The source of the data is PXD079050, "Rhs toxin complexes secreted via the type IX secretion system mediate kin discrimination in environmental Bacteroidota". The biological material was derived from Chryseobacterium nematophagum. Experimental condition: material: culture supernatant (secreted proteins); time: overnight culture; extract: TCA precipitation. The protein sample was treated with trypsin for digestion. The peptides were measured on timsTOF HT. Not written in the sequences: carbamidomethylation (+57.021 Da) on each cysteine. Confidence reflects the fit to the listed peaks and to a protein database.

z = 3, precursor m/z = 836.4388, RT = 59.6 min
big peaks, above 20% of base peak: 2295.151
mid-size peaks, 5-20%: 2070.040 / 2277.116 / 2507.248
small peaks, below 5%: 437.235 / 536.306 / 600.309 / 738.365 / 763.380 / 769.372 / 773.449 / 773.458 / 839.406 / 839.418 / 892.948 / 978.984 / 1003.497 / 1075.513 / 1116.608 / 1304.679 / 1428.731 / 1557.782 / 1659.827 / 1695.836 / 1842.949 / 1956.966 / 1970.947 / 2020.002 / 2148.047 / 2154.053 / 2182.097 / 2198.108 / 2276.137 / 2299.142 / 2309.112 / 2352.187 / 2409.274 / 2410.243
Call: VIPQLNFYLDTSLDDVERIEK, probability 0.90
Molecular formula: C113H179N27O37 | Monoisotopic mass: 2506.2955 Da | Cleavages seen: 9 of 20 | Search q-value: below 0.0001 | From protein: Ribosome-binding factor A (rbfA, A0A3M7TGP9) | Observed mass: 2506.295 Da | Stretches of unproven order: V1-I2, N6-F7, Y8-T11, V16-K21
Labelled peaks: int PQLNFY (763.38), y6 (773.45), y14-H2O^2 (839.42), y16^2 (978.98), y8 (1003.50), y9 (1116.61), b11 (1304.68), y14 (1695.84), y16 (1956.97), y17 (2070.04), y18 (2198.11), y19-H2O (2277.12), y19 (2295.15)